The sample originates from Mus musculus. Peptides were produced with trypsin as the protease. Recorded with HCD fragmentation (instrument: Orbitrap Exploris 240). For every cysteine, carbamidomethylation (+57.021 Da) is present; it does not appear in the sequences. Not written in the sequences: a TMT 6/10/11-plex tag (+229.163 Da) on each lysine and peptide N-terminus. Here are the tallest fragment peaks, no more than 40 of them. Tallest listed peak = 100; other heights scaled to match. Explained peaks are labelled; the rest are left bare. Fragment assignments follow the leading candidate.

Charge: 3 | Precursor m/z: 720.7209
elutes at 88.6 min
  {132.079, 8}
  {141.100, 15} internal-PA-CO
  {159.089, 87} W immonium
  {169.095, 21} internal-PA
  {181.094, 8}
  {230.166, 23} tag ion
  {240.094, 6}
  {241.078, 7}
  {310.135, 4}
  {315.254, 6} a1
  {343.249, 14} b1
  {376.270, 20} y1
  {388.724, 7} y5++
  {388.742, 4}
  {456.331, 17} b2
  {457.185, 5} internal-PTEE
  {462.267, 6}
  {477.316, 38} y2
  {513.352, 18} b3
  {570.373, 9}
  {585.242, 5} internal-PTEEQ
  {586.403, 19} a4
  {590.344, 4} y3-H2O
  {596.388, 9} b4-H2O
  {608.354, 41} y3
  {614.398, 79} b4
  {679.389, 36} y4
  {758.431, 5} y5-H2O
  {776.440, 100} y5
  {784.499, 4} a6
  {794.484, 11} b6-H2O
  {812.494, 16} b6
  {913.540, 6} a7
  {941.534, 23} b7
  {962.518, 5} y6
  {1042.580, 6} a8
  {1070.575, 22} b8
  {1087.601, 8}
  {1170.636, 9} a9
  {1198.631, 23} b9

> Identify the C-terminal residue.
K, that is, lysine.

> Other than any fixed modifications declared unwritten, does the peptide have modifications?
No reportable modification.

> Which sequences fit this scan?
LLGTPTEEQWPAMTK
Match confidence: 99%

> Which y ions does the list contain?
y1, y2, y3, y4, y5 and y6.

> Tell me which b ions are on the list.
b1, b2, b3, b4, b6, b7, b8 and b9.

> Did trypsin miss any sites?
Missed sites: 0.